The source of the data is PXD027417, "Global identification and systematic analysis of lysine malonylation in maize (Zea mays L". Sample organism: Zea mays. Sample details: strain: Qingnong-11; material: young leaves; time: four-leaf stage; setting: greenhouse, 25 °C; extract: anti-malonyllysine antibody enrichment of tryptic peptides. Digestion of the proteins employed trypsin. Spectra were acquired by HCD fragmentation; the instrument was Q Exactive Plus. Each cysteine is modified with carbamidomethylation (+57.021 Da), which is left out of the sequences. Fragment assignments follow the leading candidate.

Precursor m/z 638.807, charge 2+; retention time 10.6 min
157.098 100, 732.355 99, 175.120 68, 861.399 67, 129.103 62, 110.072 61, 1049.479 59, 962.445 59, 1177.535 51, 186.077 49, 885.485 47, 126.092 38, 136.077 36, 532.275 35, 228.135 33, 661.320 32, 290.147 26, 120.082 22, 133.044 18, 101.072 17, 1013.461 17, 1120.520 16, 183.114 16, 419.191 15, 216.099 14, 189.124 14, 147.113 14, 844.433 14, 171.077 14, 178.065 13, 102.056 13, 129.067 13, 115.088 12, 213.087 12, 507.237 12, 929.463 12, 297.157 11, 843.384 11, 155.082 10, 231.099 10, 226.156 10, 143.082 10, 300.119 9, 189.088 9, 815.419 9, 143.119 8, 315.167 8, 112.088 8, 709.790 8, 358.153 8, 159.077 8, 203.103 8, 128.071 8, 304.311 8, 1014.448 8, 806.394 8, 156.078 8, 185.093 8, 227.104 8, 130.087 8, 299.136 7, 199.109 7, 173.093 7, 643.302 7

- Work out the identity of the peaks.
    101.072 internal GA-CO
  102.056 imm. E
  112.088 imm. R-NH3
  129.067 internal GA
  129.103 a2
  157.098 b2
  159.077 internal AS
  171.077 internal ST-H2O
  175.120 y1
  189.088 internal ST
  203.103 internal TE-CO
  213.087 internal TE-H2O
  216.099 internal GAS
  228.135 b3
  231.099 internal TE
  290.147 y2
  297.157 b4-H2O
  315.167 b4
  419.191 y3
  532.275 y4
  643.302 y5-H2O
  661.320 y5
  732.355 y6
  843.384 y7-H2O
  861.399 y7
  962.445 y8
  1049.479 y9
  1120.520 y10
  1177.535 y11

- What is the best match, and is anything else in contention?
  VGASTEAELEDR
Est. probability: 99%

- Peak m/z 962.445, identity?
  The signal at m/z 962.445 corresponds to y8, namely the last 8 residues (TEAELEDR), charge 1+.